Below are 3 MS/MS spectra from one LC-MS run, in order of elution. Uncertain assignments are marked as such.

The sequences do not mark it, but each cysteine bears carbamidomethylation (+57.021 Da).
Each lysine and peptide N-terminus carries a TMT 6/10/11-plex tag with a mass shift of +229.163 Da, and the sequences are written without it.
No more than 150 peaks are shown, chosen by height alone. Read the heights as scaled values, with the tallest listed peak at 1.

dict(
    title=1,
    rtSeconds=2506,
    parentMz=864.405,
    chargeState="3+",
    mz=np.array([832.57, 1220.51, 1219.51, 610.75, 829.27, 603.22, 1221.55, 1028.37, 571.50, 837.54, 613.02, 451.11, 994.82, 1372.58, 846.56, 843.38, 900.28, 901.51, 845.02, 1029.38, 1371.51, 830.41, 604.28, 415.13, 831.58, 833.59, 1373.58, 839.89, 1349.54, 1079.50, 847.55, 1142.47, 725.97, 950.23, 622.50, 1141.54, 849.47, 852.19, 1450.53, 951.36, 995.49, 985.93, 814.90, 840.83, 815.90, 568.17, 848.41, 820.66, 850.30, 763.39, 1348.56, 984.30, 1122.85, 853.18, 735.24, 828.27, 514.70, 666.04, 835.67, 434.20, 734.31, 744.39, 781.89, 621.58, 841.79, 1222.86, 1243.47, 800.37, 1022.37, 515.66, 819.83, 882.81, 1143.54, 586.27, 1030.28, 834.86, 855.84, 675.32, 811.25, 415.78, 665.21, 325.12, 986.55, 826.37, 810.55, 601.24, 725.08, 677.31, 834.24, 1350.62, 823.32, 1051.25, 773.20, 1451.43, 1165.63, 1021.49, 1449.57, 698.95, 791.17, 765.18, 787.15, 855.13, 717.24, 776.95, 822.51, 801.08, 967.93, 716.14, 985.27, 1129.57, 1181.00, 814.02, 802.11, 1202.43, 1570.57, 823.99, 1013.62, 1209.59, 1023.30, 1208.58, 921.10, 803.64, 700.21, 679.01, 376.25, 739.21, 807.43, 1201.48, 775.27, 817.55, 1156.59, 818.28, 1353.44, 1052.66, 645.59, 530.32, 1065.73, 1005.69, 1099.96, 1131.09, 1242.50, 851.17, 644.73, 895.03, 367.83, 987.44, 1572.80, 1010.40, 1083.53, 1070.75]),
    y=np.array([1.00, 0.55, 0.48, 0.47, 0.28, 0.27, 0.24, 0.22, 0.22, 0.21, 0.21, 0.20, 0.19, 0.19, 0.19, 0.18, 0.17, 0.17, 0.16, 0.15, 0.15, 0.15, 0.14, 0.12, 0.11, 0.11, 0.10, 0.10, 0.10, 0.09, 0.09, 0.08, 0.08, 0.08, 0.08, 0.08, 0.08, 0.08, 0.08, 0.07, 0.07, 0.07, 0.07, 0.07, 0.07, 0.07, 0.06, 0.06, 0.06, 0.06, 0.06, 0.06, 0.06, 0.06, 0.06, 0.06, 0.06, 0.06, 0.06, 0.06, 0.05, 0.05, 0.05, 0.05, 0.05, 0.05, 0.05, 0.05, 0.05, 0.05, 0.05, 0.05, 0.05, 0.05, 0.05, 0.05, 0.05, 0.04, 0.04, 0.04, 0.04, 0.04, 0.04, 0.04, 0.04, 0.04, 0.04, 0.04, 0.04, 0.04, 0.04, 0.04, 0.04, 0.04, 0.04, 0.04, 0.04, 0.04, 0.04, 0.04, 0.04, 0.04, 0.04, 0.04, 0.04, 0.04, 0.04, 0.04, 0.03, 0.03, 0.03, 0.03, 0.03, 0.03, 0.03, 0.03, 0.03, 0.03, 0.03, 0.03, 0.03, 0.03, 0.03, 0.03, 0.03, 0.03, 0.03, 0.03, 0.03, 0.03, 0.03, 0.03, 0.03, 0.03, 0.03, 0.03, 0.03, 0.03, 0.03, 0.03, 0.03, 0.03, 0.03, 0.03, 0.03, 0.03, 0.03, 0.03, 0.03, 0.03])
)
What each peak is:
b5++: 415.13
y4: 434.20
b3: 603.22
y11++: 610.75
b4: 700.21
y6: 734.31
b5: 829.27
b5 isotope: 830.41
y15-H2O++: 837.54
y15++: 846.56
b6: 900.28
y8: 950.23
y18++: 994.82
y9: 1021.49
b17++: 1079.50
b8: 1142.47
b8 isotope: 1143.54
y11: 1219.51
b9: 1243.47
y12: 1348.56
b10: 1372.58
b10 isotope: 1373.58
y13: 1449.57
Likeliest peptide: EEDPEAQ(+0.98)LTEPTATDYHTASR
Certainty: 60%
Next best: n/a

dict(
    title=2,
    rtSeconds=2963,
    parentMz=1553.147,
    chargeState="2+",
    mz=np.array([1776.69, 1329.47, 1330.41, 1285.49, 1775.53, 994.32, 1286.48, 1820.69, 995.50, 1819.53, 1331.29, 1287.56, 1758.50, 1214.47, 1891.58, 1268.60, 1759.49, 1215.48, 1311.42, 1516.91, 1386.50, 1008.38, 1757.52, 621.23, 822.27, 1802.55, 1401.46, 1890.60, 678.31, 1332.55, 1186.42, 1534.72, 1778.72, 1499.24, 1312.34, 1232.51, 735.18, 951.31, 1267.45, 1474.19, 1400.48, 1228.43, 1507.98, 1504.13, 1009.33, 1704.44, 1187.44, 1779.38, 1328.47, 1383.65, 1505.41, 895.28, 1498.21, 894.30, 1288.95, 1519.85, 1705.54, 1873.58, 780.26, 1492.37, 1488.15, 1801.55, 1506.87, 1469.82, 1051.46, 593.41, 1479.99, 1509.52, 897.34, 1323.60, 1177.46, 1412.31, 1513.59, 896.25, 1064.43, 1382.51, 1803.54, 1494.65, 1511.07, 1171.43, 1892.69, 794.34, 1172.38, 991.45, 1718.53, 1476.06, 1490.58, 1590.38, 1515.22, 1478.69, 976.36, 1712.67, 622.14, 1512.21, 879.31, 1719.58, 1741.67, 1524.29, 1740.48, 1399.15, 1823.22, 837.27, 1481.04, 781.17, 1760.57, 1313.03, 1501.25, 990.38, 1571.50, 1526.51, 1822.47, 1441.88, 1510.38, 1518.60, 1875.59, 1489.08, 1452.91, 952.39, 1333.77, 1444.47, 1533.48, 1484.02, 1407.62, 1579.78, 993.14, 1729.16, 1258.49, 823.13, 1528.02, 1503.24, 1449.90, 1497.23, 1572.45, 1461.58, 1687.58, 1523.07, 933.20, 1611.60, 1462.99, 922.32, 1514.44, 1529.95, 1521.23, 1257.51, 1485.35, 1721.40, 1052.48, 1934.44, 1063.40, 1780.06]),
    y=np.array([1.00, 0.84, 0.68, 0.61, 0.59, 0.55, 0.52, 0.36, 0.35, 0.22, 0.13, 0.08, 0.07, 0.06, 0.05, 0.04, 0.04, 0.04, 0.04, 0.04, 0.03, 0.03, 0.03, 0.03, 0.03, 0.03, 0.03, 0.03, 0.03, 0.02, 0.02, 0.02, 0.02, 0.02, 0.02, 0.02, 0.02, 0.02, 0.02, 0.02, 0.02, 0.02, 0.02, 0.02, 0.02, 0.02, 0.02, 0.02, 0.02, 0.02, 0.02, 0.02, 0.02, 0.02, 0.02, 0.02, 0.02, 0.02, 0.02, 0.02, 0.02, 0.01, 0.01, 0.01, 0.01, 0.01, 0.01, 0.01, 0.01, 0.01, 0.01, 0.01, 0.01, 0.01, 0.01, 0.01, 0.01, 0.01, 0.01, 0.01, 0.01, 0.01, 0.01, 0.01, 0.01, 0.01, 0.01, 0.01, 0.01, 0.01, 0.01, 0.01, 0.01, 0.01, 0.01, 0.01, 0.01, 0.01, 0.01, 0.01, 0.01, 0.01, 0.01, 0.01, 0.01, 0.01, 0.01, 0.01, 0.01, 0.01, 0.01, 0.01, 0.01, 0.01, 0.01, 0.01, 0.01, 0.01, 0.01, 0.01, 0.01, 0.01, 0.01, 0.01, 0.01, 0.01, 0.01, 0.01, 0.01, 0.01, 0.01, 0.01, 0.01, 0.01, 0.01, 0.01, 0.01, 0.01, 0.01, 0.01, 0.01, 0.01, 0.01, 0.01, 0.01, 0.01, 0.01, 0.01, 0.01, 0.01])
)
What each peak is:
b5: 621.23
b5 isotope: 622.14
b6: 678.31
b7: 735.18
b8: 822.27
b8 isotope: 823.13
y11: 951.31
y11 isotope: 952.39
b10: 994.32
b10 isotope: 995.50
y12: 1008.38
y12 isotope: 1009.33
a12: 1186.42
b12: 1214.47
b12 isotope: 1215.48
y14: 1228.43
y15-H2O: 1267.45
y15: 1285.49
y15 isotope: 1286.48
b13-H2O: 1311.42
b13: 1329.47
b13 isotope: 1330.41
b14: 1386.50
y16: 1400.48
y20: 1775.53
b18-NH3: 1802.55
b18-NH3 isotope: 1803.54
b18: 1819.53
y21: 1890.60
Likeliest peptide: GGGGYGGSGDGYN(+0.98)GFGNDGGYGGGGPGYSGGSR as its M+1 isotope
Certainty: 90%
Next best: n/a

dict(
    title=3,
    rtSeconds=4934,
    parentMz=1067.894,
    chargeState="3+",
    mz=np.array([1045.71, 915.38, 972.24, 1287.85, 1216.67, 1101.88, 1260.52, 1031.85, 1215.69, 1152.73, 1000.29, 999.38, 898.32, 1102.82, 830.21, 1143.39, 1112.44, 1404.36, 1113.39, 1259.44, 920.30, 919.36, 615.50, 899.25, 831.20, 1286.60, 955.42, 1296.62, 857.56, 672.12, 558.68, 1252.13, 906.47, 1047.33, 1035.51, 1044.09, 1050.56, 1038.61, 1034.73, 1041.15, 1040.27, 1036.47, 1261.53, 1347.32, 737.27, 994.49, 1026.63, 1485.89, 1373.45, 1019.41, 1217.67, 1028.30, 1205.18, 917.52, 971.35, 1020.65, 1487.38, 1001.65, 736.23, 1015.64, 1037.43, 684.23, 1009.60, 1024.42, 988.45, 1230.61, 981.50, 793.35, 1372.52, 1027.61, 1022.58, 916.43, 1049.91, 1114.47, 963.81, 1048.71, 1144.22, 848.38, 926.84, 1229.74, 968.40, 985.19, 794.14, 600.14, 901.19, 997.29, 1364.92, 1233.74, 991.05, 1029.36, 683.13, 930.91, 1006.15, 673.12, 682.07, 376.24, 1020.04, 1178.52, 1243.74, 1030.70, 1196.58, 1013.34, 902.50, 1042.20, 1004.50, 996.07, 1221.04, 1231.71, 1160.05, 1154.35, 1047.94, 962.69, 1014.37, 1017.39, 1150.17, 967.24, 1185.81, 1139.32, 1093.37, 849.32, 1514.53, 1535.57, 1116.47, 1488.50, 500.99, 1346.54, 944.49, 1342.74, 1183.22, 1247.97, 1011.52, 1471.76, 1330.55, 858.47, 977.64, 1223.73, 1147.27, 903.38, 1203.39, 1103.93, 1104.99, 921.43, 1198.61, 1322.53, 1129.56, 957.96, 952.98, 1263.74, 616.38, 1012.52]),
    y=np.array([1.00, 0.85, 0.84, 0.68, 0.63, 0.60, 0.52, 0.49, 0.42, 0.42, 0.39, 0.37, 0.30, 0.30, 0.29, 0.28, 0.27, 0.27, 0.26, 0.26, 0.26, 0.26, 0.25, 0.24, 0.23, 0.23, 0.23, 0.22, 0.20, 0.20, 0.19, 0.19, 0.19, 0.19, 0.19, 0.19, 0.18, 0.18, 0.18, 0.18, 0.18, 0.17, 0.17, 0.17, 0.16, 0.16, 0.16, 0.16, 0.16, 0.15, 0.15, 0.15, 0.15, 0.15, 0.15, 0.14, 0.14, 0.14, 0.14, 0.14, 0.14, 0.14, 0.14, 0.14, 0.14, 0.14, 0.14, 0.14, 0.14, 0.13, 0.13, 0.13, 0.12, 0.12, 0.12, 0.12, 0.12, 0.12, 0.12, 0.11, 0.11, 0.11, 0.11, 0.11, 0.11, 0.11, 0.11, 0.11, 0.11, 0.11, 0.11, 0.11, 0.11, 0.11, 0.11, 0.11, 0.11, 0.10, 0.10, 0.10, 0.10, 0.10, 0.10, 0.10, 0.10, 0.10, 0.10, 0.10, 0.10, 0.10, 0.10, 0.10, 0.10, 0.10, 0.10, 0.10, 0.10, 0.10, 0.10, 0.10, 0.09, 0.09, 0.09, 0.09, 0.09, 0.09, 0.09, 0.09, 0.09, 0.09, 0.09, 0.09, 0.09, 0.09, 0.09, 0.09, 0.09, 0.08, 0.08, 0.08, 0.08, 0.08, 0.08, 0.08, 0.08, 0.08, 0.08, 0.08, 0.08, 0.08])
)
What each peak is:
y8: 898.32
b12++: 915.38
b13++: 972.24
y9: 999.38
b14++: 1045.71
b15++: 1101.88
y10: 1112.44
b6: 1116.47
b16++: 1152.73
b7: 1229.74
y11: 1259.44
b18++: 1260.52
b8: 1342.74
y12: 1372.52
b21++: 1404.36
b9: 1471.76
b22++: 1485.89
Likeliest peptide: KLSEAEILEN(+0.98)QDLFLTSEATDYGR
Certainty: 70%
Next best: KLSEAEILENQ(+0.98)DLFLTSEATDYGR [25%]
Same sequence; the site is what is uncertain.

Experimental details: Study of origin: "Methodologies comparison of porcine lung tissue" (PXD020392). The sample derives from Sus scrofa domesticus. Lung proteins extracted by boiling in SDS/NP-40 lysis buffer, BCA and in-gel quantitation, TMT 11-plex labelling, peptide fractionation, Orbitrap LC-MS with MS2, SPS-MS3 or RTS-MS3 acquisition. Conditions of this sample: material: lung tissue; tmt mix: control and hydrogen sulfide inhalation lung samples; fraction: fraction 4. The digest was prepared with trypsin. Fragment spectra were generated by CID and measured on Orbitrap Fusion Lumos. Expect fragment mass errors of up to 0.5 m/z.